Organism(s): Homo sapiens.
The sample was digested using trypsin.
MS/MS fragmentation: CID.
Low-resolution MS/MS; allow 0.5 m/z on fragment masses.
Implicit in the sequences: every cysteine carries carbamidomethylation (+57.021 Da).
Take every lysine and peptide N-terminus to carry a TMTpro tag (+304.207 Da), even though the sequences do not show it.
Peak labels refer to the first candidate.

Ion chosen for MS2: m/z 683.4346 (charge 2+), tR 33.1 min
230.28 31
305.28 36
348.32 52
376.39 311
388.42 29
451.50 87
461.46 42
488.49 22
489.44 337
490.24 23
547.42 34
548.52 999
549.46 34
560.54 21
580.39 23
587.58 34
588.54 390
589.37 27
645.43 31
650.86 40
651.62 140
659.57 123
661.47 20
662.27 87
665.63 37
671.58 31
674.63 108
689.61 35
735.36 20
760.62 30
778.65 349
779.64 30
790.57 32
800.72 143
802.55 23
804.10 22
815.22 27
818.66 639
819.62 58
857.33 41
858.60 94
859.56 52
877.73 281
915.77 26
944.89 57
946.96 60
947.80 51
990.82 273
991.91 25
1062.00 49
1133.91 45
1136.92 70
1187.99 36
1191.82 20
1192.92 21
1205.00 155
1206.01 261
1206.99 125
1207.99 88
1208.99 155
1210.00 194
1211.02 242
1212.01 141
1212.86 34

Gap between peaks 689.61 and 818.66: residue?
The residue matching the gap of 129.05 is glutamate (E), residue mass 129.04.

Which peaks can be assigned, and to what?
548.52 y2; 818.66 b5; 588.54 b3; 778.65 y4; 489.44 b2; 376.39 b1; 877.73 y5; 990.82 y6; 800.72 b5-H2O; 659.57 y3-H2O; 674.63 p-H2O++; 451.50 y1; 819.62 b5 13C; 348.32 a1; 461.46 a2; 689.61 b4; 549.46 y2 13C; 671.58 b4-H2O; 779.64 y4 13C; 760.62 y4-H2O; 589.37 b3 13C; 915.77 b6; 991.91 y6 13C; 560.54 a3

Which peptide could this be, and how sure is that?
AIVTEPK [99%]

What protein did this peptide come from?
Kinesin-like protein KIF23 (KIF23, Q02241), residues 656 to 662.

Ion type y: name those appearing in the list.
y1, y2, y4, y5 and y6.

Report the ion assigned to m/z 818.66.
What appears at m/z 818.66 is b5, namely the first 5 residues (AIVTE), charge 1+.